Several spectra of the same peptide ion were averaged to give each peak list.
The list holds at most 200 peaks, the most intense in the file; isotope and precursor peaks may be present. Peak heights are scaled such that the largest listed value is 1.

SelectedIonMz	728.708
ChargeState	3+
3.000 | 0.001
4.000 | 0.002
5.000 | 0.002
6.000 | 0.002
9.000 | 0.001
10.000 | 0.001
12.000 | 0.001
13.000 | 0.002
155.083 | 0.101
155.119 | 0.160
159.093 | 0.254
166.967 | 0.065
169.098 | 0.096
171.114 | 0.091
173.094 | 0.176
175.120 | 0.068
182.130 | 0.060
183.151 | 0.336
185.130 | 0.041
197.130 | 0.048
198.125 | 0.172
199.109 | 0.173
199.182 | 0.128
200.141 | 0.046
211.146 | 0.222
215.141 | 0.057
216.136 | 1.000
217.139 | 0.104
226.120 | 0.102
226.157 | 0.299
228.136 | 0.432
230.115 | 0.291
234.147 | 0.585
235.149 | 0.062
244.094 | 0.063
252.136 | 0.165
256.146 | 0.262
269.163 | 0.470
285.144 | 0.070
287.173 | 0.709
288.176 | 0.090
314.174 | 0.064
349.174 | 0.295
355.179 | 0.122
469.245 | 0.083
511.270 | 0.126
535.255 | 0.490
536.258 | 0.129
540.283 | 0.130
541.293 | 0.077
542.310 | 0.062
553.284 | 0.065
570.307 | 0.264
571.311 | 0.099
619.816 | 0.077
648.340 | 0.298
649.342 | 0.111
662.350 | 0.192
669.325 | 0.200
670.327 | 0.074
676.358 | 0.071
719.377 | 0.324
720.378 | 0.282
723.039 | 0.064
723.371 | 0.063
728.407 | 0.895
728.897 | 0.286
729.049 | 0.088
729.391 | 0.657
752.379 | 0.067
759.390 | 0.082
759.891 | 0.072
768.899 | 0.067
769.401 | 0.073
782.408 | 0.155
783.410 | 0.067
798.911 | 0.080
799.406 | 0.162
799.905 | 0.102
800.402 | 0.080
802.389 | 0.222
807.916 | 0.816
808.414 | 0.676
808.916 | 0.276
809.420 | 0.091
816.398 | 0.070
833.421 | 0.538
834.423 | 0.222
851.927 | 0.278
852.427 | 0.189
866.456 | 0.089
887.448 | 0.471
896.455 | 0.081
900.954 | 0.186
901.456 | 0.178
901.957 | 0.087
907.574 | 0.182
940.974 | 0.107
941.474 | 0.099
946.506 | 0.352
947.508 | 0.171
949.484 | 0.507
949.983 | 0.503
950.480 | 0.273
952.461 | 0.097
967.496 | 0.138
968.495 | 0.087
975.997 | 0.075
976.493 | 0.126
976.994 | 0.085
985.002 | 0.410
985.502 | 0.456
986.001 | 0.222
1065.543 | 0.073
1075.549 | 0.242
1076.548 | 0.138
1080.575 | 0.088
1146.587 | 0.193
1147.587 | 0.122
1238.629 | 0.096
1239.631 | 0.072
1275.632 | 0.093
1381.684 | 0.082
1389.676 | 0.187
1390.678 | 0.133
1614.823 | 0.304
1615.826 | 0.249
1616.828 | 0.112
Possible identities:
* SKAPWPKNEAELNALWDSK (high)
Mods: none; Monoisotopic mass: 2183.1011 Da; Intensity explained: 71%; From protein: Tail-specific protease (prc, P23865); Residues: 151-169; Taxon: Escherichia coli; Order not fixed by the main ion series: S1-K2, S18-K19
Marked peaks: y2 234.147, y3 349.174, y4 535.255, y5 648.340, y6 719.377, y7 833.421, y8 946.506, y9 1075.549, y10 1146.587, y11 1275.632, y12 1389.676, y13(2+) 759.390, y14 1614.823, y14(2+) 807.916, y15(2+) 900.954, y16(2+) 949.484, y17(2+) 985.002, b2 216.136, b3 287.173, b5 570.307, b11 1238.629, b11(2+) 619.816, b12(2+) 676.358, b14(2+) 768.899, b17(2+) 975.997, y7-NH3 816.398, y14-H2O(2+) 798.911, y14-NH3(2+) 799.406, y16-NH3(2+) 940.974, y17-NH3(2+) 976.493, b2-H2O 198.125, b2-NH3 199.109, b3-H2O 269.163, b5-NH3 553.284, a5 542.310, prec-NH3(3+) 723.039, AP internal 169.098, AL internal 185.130, KA internal 200.141, PK internal 226.157, LN internal 228.136, NE internal 244.094, AEL internal 314.174, APW internal 355.179, PKNE internal 469.245, PKNEA internal 540.283, PKNEAE internal 669.325, PWPKNE internal 752.379, imm. W 159.093, b2+i 217.139, y2+i 235.149, b3+i 288.176, y4+i 536.258, PKNEA internal+i 541.293, b5+i 571.311, y5+i 649.342, PKNEAE internal+i 670.327, y6+i 720.378, prec-NH3(3+)+i 723.371, y13(2+)+i 759.891, b14(2+)+i 769.401, y14-NH3(2+)+i 799.905, y14-NH3(2+)+2i 800.402, y14(2+)+i 808.414, y14(2+)+2i 808.916, y14(2+)+3i 809.420, y7+i 834.423, y15(2+)+i 901.456, y15(2+)+2i 901.957, y16-NH3(2+)+i 941.474, y8+i 947.508, y16(2+)+i 949.983, y16(2+)+2i 950.480, y17-NH3(2+)+i 976.994, y17(2+)+i 985.502, y17(2+)+2i 986.001, y9+i 1076.548, y10+i 1147.587, b11+i 1239.631, y12+i 1390.678, y14+i 1615.826, y14+2i 1616.828

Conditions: Species: Escherichia coli. Fragment ions were generated by HCD.